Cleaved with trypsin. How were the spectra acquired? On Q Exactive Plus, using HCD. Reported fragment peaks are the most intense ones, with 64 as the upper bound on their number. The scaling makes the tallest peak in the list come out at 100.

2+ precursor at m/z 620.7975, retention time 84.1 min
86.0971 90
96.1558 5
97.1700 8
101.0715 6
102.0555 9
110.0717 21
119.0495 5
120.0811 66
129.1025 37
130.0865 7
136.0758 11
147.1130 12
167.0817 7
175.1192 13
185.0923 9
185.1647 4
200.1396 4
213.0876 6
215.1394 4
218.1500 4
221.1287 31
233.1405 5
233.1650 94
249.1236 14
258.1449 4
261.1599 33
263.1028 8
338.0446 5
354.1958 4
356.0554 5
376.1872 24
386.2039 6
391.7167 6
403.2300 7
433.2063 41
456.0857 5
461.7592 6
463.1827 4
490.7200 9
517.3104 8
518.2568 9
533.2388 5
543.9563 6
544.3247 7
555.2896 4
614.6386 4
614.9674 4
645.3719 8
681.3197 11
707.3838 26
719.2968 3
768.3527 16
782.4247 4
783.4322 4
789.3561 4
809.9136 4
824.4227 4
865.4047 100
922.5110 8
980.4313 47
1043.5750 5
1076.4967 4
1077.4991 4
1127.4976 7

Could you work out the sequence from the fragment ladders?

A neutral mass of 1239.580 Da follows from the precursor at m/z 620.7975 with charge 2+.

y series, read from the C-terminus, starting from water plus a proton (19.018):
y1 147.1130: +128.0952 = K
y3 403.2300: +256.1170 = a mass that would fit Q + Q
y4 518.2568: +115.0268 = D
y5 681.3197: +163.0629 = Y
y6 768.3527: +87.0330 = S
y7 865.4047: +97.0520 = P
y8 980.4313: +115.0266 = D
y9 1127.4976: +147.0663 = F
Mass difference, last y ion to MH+: 113.09 = L/I

b ladder (N-terminus first), start = proton (1.007):
b2 261.1599: +260.1526 = a gap that may be F + L/I (this step gives no order)
b3 376.1872: +115.0273 = D

Sequence with mass gaps: LFDPSYD[256.1170]K. I and L are not distinguished.

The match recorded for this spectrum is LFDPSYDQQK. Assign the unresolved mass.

256.1170: QQ, 256.117 by calculation
The peptide's calculated mass is 1239.577 Da.

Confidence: very strong, 99%
Peaks accounted for: 86.0971 -> L/I immonium, 101.0715 -> Q immonium, 120.0811 -> F immonium, 129.1025 -> y1-H2O, 130.0865 -> y1-NH3, 136.0758 -> Y immonium, 147.1130 -> y1, 167.0817 -> PS-H2O internal, 185.0923 -> PS internal, 213.0876 -> DP internal, 233.1650 -> a2, 258.1449 -> y2-NH3, 261.1599 -> b2, 263.1028 -> FD internal, 376.1872 -> b3, 386.2039 -> y3-NH3, 403.2300 -> y3, 433.2063 -> y7 2+, 463.1827 -> DPSY internal, 490.7200 -> y8 2+, 518.2568 -> y4, 681.3197 -> y5, 719.2968 -> PSYDQQ internal, 768.3527 -> y6, 865.4047 -> y7, 980.4313 -> y8, 1127.4976 -> y9